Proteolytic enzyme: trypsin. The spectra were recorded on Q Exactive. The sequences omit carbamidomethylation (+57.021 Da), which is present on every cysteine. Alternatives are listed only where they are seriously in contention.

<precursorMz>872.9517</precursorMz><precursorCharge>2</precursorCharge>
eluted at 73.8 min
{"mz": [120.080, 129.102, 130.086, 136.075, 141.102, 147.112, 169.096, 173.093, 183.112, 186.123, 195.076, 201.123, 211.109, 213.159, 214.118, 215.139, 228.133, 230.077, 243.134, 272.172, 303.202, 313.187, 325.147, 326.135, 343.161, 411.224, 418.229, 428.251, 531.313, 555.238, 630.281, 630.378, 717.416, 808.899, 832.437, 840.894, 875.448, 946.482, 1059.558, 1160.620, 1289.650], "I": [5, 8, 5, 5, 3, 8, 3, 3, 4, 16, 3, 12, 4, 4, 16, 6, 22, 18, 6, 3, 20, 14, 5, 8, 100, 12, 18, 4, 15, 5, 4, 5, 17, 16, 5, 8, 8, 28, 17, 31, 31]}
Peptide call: no confident match